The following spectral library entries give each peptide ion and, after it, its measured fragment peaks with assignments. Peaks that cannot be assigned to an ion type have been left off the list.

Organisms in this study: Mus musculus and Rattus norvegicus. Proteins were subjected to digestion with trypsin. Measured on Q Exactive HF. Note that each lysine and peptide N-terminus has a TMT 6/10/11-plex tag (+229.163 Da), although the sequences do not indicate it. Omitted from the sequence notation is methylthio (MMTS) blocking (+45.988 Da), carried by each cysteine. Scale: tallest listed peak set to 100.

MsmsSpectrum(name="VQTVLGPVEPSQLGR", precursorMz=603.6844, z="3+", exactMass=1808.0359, mzs=np.array([155.081, 158.091, 169.132, 175.118, 197.127, 216.097, 230.169, 232.139, 254.148, 295.138, 301.242, 313.149, 326.169, 329.185, 329.237, 457.294, 530.347, 540.332, 558.341, 560.311, 629.416, 657.364, 657.411, 770.493, 786.407, 827.513, 885.474, 982.526, 1039.548]), intensities=np.array([24, 11, 38, 16, 6, 6, 75, 6, 5, 14, 22, 7, 12, 7, 34, 56, 20, 27, 71, 14, 16, 100, 61, 40, 31, 61, 16, 19, 18]), assignment=["int GP", "y1-NH3", "int PV-CO", "y1", "int PV", "int SQ", "intact tag", "y2", "int GPV", "int PSQ-H2O", "a1", "int PSQ", "int PVE", "y6(2+)", "b1", "b2", "a3", "b3-H2O", "b3", "y5", "a4", "y6", "b4", "b5", "y7", "b6", "y8", "y9", "y10"])
Certainty: very high

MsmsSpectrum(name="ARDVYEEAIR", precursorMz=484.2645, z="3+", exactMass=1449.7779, mzs=np.array([112.086, 136.075, 158.091, 175.118, 230.169, 259.091, 271.175, 286.669, 293.111, 301.205, 359.237, 482.254, 488.280, 546.776, 555.305, 582.295, 617.321, 654.372, 780.385, 879.452]), intensities=np.array([16, 100, 25, 72, 80, 11, 12, 42, 14, 17, 23, 20, 30, 37, 61, 36, 20, 24, 26, 10]), assignment=["imm R-NH3", "imm Y", "y1-NH3", "y1", "intact tag", "int EE", "y2-NH3", "b3(2+)", "int YE", "b1", "y3", "b6(2+)", "y4", "b7(2+)", "b3-NH3", "b8(2+)", "y5", "b4-NH3", "y6", "y7"])
Certainty: very high

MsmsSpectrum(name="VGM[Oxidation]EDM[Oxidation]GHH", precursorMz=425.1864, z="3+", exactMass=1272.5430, mzs=np.array([110.071, 156.076, 167.092, 195.086, 230.169, 275.124, 301.241, 329.236, 350.154, 386.257, 433.191, 469.295, 497.190, 533.293]), intensities=np.array([100, 56, 4, 5, 54, 12, 31, 26, 5, 80, 9, 11, 9, 12]), assignment=["imm H", "y1", "int GH-CO", "int GH", "intact tag", "y2-H2O", "a1", "b1", "y3", "b2", "y4-CH4SO", "b3-CH4SO", "y4", "b3"])
Certainty: very high

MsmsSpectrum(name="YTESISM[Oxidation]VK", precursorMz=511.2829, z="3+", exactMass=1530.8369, mzs=np.array([136.075, 230.169, 235.073, 365.236, 376.273, 393.231, 475.341, 489.950, 494.278, 558.377, 595.324, 623.319, 645.411, 682.353, 692.341, 709.408, 710.352, 795.438, 823.433, 892.454]), intensities=np.array([28, 100, 7, 8, 63, 18, 38, 6, 13, 9, 11, 32, 16, 9, 21, 10, 53, 6, 11, 8]), assignment=["imm Y", "intact tag", "int SM[Oxidation]", "a1", "y1", "b1", "y2", "parent-CH4SO(3+)", "b2", "y3-CH4SO", "a3", "b3", "y4-CH4SO", "a4", "b4-H2O", "y4", "b4", "a5", "b5", "b6-H2O"])
Certainty: very high